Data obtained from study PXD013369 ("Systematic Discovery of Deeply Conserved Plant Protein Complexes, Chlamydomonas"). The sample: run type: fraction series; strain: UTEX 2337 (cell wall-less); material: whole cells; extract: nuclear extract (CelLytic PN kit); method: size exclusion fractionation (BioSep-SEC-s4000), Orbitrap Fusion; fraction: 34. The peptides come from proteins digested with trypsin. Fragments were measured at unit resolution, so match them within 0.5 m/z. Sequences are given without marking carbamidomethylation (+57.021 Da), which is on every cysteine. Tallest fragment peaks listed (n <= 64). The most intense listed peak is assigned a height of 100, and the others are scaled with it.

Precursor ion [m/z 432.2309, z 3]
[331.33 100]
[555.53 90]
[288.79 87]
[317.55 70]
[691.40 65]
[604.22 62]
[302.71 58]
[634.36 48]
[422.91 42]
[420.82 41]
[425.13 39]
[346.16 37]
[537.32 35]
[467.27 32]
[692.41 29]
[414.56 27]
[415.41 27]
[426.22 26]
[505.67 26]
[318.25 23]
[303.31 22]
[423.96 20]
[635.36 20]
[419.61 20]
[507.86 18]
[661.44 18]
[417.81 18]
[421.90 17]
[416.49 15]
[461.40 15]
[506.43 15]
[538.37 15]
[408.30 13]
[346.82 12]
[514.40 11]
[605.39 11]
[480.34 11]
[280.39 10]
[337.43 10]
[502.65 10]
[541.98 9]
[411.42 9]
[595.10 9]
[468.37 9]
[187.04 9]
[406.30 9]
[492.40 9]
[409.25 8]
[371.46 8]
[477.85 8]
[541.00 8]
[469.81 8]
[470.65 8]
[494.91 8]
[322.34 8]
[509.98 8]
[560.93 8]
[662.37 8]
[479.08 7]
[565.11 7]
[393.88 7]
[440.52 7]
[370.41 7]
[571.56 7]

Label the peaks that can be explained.
y4 = 480.34; y5 = 537.32; y6 = 634.36; y6 2+ = 317.55; y7 = 691.40; y7 2+ = 346.16; b5 = 467.27; b6 = 604.22; b6 2+ = 302.71; b7 = 661.44; b7 2+ = 331.33; b9 2+ = 408.30; b12 2+ = 560.93; b7-H2O 2+ = 322.34; b5 M+1 = 468.37; y5 M+1 = 538.37; b6 M+1 = 605.39; y6 M+1 = 635.36; b7 M+1 = 662.37; y7 M+1 = 692.41

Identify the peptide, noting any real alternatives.
GRGPVHGPGGFTR
Assignment confidence: highly likely, 90%
Runners-up: ALAPNHSSVAATR (less likely, 5%)
More than one sequence is compatible with the scan.

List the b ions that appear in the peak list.
b5, b6, b7, b9 and b12.